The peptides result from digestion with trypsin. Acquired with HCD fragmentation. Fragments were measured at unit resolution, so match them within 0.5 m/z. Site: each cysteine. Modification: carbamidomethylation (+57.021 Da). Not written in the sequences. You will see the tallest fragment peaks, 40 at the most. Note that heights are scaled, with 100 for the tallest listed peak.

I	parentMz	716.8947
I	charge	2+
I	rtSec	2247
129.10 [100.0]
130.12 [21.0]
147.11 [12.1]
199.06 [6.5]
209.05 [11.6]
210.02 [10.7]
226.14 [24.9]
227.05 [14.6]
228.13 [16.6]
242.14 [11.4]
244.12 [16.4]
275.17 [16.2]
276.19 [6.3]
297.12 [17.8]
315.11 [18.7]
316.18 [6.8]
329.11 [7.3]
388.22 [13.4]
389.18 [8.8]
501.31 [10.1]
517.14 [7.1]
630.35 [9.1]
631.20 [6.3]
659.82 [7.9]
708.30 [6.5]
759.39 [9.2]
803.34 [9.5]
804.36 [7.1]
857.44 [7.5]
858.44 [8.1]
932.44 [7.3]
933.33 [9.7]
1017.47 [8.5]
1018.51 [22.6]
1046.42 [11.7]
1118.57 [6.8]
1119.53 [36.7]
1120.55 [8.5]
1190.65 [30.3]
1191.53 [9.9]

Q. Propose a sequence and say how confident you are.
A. {"DKATCVEQILKK": "firm, 99%"}

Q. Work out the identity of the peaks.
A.
129.10	y1-H2O
226.14	b2-H2O
315.11	b3
297.12	b3-H2O
244.12	b2
275.17	y2
388.22	y3
147.11	y1
501.31	y4
1017.47	y8
659.82	y11++
857.44	y7
329.11	b6-H2O++
932.44	b8
804.36	b7
1118.57	y9

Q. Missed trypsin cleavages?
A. 2 altogether: after K2 and K11.

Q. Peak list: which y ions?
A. y1, y2, y3, y4, y7, y8, y9 and y11.